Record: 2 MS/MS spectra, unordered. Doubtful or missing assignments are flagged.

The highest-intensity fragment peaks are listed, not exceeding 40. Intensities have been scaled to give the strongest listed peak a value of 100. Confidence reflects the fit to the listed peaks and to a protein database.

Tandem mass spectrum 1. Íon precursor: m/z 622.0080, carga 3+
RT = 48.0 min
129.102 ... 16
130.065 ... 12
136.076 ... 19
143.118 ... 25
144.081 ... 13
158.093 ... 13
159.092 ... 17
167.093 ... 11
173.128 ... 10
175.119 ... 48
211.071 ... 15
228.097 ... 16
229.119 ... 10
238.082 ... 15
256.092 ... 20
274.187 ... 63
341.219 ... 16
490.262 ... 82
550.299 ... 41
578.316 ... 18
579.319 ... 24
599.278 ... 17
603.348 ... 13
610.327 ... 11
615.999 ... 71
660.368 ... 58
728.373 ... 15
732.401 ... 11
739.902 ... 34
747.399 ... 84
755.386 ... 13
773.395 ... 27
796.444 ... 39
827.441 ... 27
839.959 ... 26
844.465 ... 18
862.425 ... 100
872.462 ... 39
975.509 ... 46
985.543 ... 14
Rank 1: (cam)-QSLFRTVLDSGISEVR
Probability: 55%
Lower-ranked matches: none
Fragment assignments:
- y1, 175.119
- y2, 274.187
- y4, 490.262
- y5, 603.348
- y6, 660.368
- y7, 747.399
- y8, 862.425
- y9, 975.509
- y13^2, 739.902
- y14^2, 796.444
- y15^2, 839.959
- b2-NH3, 256.092
- b6-NH3, 773.395
- b7-NH3, 872.462
- b8-NH3, 985.543
- b9-H2O^2, 550.299
- a1, 158.093
- precursor-H2O^3, 615.999
- internal LD, 229.119

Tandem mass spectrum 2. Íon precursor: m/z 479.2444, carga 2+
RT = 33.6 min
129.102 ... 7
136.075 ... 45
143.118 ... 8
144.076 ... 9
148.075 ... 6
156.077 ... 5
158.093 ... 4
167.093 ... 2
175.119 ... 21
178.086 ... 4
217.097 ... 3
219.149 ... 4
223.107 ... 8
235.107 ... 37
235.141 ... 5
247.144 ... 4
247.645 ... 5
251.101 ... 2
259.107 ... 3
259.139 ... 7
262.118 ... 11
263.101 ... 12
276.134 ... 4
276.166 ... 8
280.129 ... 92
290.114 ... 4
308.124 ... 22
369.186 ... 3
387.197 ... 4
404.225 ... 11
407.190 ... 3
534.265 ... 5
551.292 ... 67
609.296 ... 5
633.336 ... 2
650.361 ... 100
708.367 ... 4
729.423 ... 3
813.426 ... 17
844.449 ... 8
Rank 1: (cam)-SYVFQTR
Probability: 80%
Lower-ranked matches: none
Fragment assignments:
- y1, 175.119
- y2, 276.166
- y3, 404.225
- y4, 551.292
- y5, 650.361
- y6, 813.426
- b2, 308.124
- b3, 407.190
- y1-NH3, 158.093
- y2-NH3, 259.139
- y3-NH3, 387.197
- y4-NH3, 534.265
- y5-NH3, 633.336
- b2-H2O, 290.114
- a2, 280.129
- internal VF-CO, 219.149
- internal VF, 247.144
- internal FQ, 276.134
- imm. Y, 136.075

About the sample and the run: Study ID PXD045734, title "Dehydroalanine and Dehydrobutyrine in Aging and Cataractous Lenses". Organism of origin: Homo sapiens. The sample: material: lens fiber cells; extract: urea-insoluble fraction; lens region: inner nucleus. Proteolysis: trypsin. The instrument in this experiment was Q Exactive; ions were fragmented by HCD.